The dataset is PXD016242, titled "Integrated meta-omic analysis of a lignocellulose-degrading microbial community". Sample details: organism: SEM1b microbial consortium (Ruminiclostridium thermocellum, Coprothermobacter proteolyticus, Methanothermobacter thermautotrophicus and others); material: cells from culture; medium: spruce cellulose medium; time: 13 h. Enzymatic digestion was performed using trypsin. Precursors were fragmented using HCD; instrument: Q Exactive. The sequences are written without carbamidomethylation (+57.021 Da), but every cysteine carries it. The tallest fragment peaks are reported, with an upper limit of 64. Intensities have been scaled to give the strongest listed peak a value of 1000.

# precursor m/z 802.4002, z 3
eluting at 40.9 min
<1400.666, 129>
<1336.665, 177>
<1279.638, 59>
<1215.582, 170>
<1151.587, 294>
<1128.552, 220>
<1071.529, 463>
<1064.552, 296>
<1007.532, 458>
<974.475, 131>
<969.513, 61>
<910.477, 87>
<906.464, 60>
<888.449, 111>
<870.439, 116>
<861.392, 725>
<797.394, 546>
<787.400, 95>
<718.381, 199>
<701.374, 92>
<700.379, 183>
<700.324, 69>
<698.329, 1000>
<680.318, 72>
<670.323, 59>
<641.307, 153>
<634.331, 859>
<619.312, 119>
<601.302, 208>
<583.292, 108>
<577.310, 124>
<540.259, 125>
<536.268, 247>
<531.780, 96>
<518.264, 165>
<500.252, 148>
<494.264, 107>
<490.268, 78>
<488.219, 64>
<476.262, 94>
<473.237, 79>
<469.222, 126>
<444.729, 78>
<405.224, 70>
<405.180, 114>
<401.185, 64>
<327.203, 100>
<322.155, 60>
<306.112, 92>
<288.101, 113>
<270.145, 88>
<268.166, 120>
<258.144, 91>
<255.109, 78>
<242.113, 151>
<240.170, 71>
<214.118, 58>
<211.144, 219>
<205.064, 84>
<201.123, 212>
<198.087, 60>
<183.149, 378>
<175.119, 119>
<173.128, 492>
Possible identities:
- TVGM[Oxidation]TLVSTVGGASGPLYGTAFM[Oxidation]R: firm
Calculated mass: 2404.1767 Da
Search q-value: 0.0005
Residues the ladder does not order: T1-V2, T5-L6, S8-T9, G11-A13
Matched peaks: 698.329 -> y6 | 634.331 -> y6-CH4SO | 861.392 -> y7 | 797.394 -> y7-CH4SO | 173.128 -> a2 | 1071.529 -> y9 | 1007.532 -> y9-CH4SO | 183.149 -> internal PL-CO | 1064.552 -> y10-CH4SO | 1151.587 -> y11-CH4SO | 536.268 -> y9²⁺ | 1128.552 -> y10 | 211.144 -> internal PL | 201.123 -> b2 | 601.302 -> b6-H2O | 718.381 -> b7 | 1336.665 -> y14-CH4SO | 1215.582 -> y11 | 641.307 -> y5 | 242.113 -> internal SGP | 974.475 -> y8 | 1400.666 -> y14 | 469.222 -> y3 | 540.259 -> y4 | 577.310 -> y5-CH4SO | 268.166 -> internal GPL | 175.119 -> y1 | 619.312 -> b6 | 405.180 -> b4 | 288.101 -> internal GM[Oxidation]T-H2O | 888.449 -> b9-H2O | 787.400 -> b8-H2O | 476.262 -> y4-CH4SO | 306.112 -> internal GM[Oxidation]T | 258.144 -> b3 | 910.477 -> y8-CH4SO | 205.064 -> internal GM[Oxidation] | 680.318 -> y6-H2O | 405.224 -> y3-CH4SO | 488.219 -> b5-H2O | 322.155 -> y2 | 906.464 -> b9 | 1279.638 -> y13-CH4SO | 214.118 -> internal VGG